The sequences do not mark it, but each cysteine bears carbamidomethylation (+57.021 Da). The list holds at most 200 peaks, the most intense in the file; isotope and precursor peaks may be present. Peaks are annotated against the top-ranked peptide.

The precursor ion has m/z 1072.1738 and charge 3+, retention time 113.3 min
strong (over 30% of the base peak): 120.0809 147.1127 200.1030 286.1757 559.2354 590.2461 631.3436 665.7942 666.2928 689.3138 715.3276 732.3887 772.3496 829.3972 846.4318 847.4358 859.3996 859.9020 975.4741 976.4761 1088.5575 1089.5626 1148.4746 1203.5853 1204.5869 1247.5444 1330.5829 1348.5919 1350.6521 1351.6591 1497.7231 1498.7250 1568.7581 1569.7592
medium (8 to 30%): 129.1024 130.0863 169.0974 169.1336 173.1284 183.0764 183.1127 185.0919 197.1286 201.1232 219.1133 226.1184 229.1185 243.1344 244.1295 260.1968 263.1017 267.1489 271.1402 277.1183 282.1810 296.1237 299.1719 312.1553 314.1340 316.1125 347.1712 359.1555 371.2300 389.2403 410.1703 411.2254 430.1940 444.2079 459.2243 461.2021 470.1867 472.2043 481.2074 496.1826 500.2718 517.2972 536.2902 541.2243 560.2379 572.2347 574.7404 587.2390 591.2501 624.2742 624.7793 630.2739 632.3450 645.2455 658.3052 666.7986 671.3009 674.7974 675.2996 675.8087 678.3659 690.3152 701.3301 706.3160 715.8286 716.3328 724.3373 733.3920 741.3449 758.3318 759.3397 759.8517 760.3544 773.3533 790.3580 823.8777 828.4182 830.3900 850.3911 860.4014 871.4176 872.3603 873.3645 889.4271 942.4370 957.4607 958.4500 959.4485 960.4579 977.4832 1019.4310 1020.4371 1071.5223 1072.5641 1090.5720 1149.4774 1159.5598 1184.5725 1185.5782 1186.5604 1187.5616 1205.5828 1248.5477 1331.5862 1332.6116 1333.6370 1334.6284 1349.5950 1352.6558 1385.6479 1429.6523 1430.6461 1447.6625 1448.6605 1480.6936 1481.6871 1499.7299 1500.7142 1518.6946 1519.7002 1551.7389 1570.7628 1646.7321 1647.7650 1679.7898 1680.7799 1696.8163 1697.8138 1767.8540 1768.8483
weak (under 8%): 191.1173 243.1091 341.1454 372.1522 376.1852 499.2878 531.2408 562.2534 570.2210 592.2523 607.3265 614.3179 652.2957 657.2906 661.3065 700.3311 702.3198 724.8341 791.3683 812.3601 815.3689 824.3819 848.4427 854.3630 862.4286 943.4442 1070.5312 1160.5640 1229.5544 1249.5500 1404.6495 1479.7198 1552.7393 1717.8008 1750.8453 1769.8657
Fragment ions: 147.1127 = y1 +K; 260.1968 = y2 +L; 389.2403 = y3 +E; 517.2972 = y4 +Q; 631.3436 = y5 +N; 732.3887 = y6 +T; 846.4318 = y7 +N; 975.4741 = y8 +E; 1088.5575 = y9 +L; 1203.5853 = y10 +D; 1350.6521 = y11 +F; 1497.7231 = y12 +F; 1568.7581 = y13 +A; 1696.8163 = y14 +Q; 1767.8540 = y15 +A; 244.1295 = b2 +DK; 359.1555 = b3 +D; 430.1940 = b4 +A; 559.2354 = b5 +E; 872.3603 = b8 +PSE; 1019.4310 = b9 +F; 1148.4746 = b10 +E; 574.7404 = b10(2+); 1247.5444 = b11 +V; 624.2742 = b11(2+); 1348.5919 = b12 +T; 674.7974 = b12(2+); 1447.6625 = b13 +V; 724.3373 = b13(2+); 1518.6946 = b14 +A; 759.8517 = b14(2+); 823.8777 = b15(2+) +Q; 1717.8008 = b16 +A; 859.3996 = b16(2+); 129.1024 = y1-H2O; 130.0863 = y1-NH3; 371.2300 = y3-H2O; 499.2878 = y4-H2O; 500.2718 = y4-NH3; 614.3179 = y5-NH3; 828.4182 = y7-H2O; 829.3972 = y7-NH3; 957.4607 = y8-H2O; 958.4500 = y8-NH3; 1185.5782 = y10-H2O; 1186.5604 = y10-NH3; 1333.6370 = y11-NH3; 1479.7198 = y12-H2O; 1480.6936 = y12-NH3; 1551.7389 = y13-NH3; 1679.7898 = y14-NH3; 226.1184 = b2-H2O; 341.1454 = b3-H2O; 541.2243 = b5-H2O; 1330.5829 = b12-H2O; 665.7942 = b12-H2O(2+); 1429.6523 = b13-H2O; 715.3276 = b13-H2O(2+); 815.3689 = b15-NH3(2+); 850.3911 = b16-H2O(2+); 531.2408 = a5; 173.1284 = VT-CO internal; 183.1127 = VT-H2O internal; 185.0919 = PS internal; 191.1173 = AF-CO internal; 200.1030 = AQ internal; 201.1232 = VT internal; 219.1133 = AF internal; 229.1185 = EV internal; 243.1091 = NQ internal; 243.1344 = LE internal; 263.1017 = FD internal; 271.1402 = AQA internal; 277.1183 = EF internal; 296.1237 = EPS-H2O internal; 299.1719 = VAQ internal; 314.1340 = EPS internal; 316.1125 = DAE internal; 347.1712 = QAF internal; 372.1522 = NQE internal; 376.1852 = FEV internal; 410.1703 = FFD internal; 444.2079 = KDAE internal; 461.2021 = PSEF internal; 472.2043 = DLEN internal; 481.2074 = AFFD internal; 590.2461 = PSEFE internal; 689.3138 = PSEFEV internal; 120.0809 = F immonium; 560.2379 = b5+i; 591.2501 = PSEFE internal+i; 592.2523 = PSEFE internal+2i; 624.7793 = b11(2+)+i; 632.3450 = y5+i; 666.2928 = b12-H2O(2+)+i; 666.7986 = b12-H2O(2+)+2i; 675.2996 = b12(2+)+i; 690.3152 = PSEFEV internal+i; 715.8286 = b13-H2O(2+)+i; 716.3328 = b13-H2O(2+)+2i; 724.8341 = b13(2+)+i; 733.3920 = y6+i; 760.3544 = b14(2+)+i; 824.3819 = b15(2+)+i; 847.4358 = y7+i; 848.4427 = y7+2i; 859.9020 = b16(2+)+i; 860.4014 = b16(2+)+2i; 873.3645 = b8+i; 959.4485 = y8-NH3+i; 960.4579 = y8-NH3+2i; 976.4761 = y8+i; 977.4832 = y8+2i; 1020.4371 = b9+i; 1089.5626 = y9+i; 1090.5720 = y9+2i; 1149.4774 = b10+i; 1187.5616 = y10-NH3+i; 1204.5869 = y10+i; 1205.5828 = y10+2i; 1248.5477 = b11+i; 1249.5500 = b11+2i; 1331.5862 = b12-H2O+i; 1349.5950 = b12+i; 1351.6591 = y11+i; 1352.6558 = y11+2i; 1430.6461 = b13-H2O+i; 1448.6605 = b13+i; 1481.6871 = y12-NH3+i; 1498.7250 = y12+i; 1499.7299 = y12+2i; 1519.7002 = b14+i; 1552.7393 = y13-NH3+i; 1569.7592 = y13+i; 1570.7628 = y13+2i; 1680.7799 = y14-NH3+i; 1697.8138 = y14+i; 1768.8483 = y15+i; 1769.8657 = y15+2i
Plausible peptides:
1. DKDAEPSEFEVTVAQAFFDLENTNQELK	confident
Formula: C141H212N34O52
Theoretical neutral mass: 3213.4990 Da
Mass error: +0.2 ppm
Intensity explained: 82%
Source protein: 40S ribosomal protein S7 (LOC101268693, A0A3Q7H0E8)
Position in protein: 11-38

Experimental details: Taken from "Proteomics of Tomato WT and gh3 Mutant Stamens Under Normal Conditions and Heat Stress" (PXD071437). The sample originates from Solanum lycopersicum. Experimental condition: strain: Micro-Tom; material: stamens from 10 mm floral buds. Digestion was done with trypsin. Acquisition was done on Q Exactive.